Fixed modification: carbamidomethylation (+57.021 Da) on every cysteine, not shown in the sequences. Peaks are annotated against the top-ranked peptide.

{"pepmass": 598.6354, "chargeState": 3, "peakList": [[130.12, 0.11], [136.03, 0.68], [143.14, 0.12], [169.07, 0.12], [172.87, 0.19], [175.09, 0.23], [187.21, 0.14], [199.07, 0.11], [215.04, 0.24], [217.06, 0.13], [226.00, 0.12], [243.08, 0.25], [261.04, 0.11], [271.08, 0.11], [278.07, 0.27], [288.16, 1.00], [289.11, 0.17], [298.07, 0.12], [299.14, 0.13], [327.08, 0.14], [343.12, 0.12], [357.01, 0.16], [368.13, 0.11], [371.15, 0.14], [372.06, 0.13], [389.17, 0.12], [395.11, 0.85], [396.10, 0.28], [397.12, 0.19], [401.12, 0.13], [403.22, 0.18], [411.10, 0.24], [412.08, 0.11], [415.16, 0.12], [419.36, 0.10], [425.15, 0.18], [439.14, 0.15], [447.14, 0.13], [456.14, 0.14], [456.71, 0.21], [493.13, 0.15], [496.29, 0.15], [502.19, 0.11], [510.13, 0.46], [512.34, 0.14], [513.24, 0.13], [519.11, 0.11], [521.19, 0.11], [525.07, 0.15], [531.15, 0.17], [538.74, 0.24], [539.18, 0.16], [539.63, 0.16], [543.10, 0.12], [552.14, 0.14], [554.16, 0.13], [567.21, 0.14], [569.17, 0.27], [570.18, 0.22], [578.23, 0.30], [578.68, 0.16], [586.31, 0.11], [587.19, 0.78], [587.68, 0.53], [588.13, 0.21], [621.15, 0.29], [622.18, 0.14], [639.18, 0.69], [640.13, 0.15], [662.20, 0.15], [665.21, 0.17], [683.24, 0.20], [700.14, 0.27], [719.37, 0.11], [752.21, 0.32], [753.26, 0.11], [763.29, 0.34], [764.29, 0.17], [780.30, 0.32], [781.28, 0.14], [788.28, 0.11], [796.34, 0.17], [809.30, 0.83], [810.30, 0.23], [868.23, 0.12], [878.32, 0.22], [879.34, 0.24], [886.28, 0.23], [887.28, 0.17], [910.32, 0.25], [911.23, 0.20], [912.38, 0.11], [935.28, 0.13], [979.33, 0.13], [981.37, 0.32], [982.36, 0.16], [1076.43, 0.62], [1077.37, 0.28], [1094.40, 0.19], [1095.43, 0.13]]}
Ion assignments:
- y1, 175.09
- y3, 395.11
- y4, 510.13
- y5, 639.18
- y6, 752.21
- y7, 809.30
- y8, 910.32
- y9, 981.37
- y10, 1094.40
- b2, 243.08
- b5, 587.19
- b11++, 578.23
- y5-H2O, 621.15
- b6-NH3, 683.24
- b7-NH3, 796.34
- a2 or y2-NH3, 215.04
- b9++ or y4-NH3, 493.13
- Y immonium, 136.03
- y3 M+1, 396.10
- y5 M+1, 640.13
- y6 M+1, 753.26
- y9 M+1, 982.36
- y10 M+1, 1095.43
Plausible peptides:
* IEENTILATGLEDYGR | 99%
Modifications: none; Elemental formula: C77H124N20O29; Calculated monoisotopic mass: 1792.8843 Da; Error: +0.0 ppm; Cleavages seen: 11 of 15; From protein: Cyanobactin biosynthesis PatC/TenC/TruC family protein (Tery_2363, Q112J1); Residues: 31-46; Organism: Trichodesmium erythraeum

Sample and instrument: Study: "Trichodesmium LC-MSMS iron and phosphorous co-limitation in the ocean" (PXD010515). Organism of origin: Trichodesmium erythraeum IMS101. Sample conditions: strain: IMS101. Proteins were subjected to digestion with trypsin. Spectrometer: Orbitrap Fusion. The fragment scans are low resolution (about ±0.5 m/z).